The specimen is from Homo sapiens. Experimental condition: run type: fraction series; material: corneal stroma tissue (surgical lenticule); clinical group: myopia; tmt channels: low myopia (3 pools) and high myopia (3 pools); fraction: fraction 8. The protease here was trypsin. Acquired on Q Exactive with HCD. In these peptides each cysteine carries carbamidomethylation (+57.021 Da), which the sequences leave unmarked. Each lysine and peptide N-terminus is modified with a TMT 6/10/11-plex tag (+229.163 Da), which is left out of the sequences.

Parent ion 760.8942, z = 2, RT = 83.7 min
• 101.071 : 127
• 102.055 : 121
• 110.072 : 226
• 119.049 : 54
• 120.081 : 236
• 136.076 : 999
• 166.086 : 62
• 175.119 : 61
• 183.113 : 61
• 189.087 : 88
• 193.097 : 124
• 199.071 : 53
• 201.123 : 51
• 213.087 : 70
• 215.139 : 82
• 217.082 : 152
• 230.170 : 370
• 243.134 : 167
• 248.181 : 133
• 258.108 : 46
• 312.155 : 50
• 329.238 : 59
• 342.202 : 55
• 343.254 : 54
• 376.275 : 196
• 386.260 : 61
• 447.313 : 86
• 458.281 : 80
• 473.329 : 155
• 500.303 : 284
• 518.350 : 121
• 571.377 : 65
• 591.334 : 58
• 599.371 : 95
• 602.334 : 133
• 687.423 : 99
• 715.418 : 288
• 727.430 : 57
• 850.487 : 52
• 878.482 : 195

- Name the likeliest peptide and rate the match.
  IDSGLYLGSGYF
Match confidence: very strong

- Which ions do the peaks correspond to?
  120.081  immonium F
136.076  immonium Y
166.086  y1
230.170  cleaved tag
343.254  b1
458.281  b2
602.334  b4
687.423  a5
715.418  b5
850.487  a6
878.482  b6

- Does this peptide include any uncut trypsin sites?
  Missed cleavages: none.

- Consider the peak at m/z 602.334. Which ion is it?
  That peak, m/z 602.334, is b4: the first 4 residues (IDSG), charge 1+.